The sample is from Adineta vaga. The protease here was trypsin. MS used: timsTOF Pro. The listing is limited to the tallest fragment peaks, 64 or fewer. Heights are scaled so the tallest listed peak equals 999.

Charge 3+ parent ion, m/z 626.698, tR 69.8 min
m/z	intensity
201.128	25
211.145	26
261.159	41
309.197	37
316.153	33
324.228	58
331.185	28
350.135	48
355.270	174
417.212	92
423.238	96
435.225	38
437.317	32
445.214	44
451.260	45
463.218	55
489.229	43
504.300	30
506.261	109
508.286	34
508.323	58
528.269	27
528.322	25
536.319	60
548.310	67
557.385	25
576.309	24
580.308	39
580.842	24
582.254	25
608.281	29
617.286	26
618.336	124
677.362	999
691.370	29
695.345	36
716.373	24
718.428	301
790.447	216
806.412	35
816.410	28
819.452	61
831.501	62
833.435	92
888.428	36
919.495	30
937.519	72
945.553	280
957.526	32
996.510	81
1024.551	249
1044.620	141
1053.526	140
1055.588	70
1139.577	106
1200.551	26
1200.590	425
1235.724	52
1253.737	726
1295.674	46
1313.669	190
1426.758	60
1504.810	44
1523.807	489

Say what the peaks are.
y4+ 506.261 | y7+ 833.435 | y8+ 996.510 | y9+ 1053.526 | y10+ 1200.590 | y11+ 1313.669 | y12+ 1426.758 | y13+ 1523.807 | b3+ 355.270 | b10++ 580.842 | y4-NH3+ 489.229 | y7-NH3+ 816.410 | y11-H2O+ 1295.674 | int(IPL) 324.228 | int(PLIFG) 528.322

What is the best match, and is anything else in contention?
LKIPLIFGYDVIHGHR (confidence 99%)

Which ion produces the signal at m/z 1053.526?
The peak at m/z 1053.526 is y9+: the last 9 residues (GYDVIHGHR), charge 1+.

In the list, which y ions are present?
y4, y7, y8, y9, y10, y11, y12 and y13.

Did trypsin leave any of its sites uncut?
1, on the C-terminal side of K2.